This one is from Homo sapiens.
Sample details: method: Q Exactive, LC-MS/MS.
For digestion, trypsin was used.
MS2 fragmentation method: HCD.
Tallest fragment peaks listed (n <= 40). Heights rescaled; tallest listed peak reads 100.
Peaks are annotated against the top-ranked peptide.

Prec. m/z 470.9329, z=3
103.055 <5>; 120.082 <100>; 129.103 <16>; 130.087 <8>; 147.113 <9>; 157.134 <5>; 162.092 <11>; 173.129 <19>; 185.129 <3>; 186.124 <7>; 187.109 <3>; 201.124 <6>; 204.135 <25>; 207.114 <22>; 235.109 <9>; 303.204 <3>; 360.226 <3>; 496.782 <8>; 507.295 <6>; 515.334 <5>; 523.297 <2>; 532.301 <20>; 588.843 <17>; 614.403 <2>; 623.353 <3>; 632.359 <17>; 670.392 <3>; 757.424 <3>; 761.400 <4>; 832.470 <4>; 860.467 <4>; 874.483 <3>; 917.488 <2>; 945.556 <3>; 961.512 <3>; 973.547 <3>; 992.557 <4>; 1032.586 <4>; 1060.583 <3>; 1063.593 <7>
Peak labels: 147.113 (y1+); 204.135 (y2+); 303.204 (y3+); 360.226 (y4+); 507.295 (y5+); 992.557 (y9+); 496.782 (y9++); 1063.593 (y10+); 532.301 (y10++); 588.843 (y11++); 632.359 (y12++); 235.109 (b2+); 129.103 (y1-H2O+); 130.087 (y1-NH3+); 186.124 (y2-H2O+); 187.109 (y2-NH3+); 761.400 (y7-NH3+); 874.483 (y8-NH3+); 523.297 (y10-H2O++); 623.353 (y12-H2O++); 207.114 (a2+); 157.134 (internal IA-CO); 173.129 (internal SI-CO); 185.129 (internal IA); 201.124 (internal SI); 120.082 (imm(F))
Proposed peptides:
  FSIATLRDFGVGK (0.99)
Modifications: none | Chemical formula: C65H103N17O18 | Calculated mass: 1409.7667 Da | Taxon: Homo sapiens | Observed mass: 1409.777 Da | Order not fixed by the main ion series: T5-D8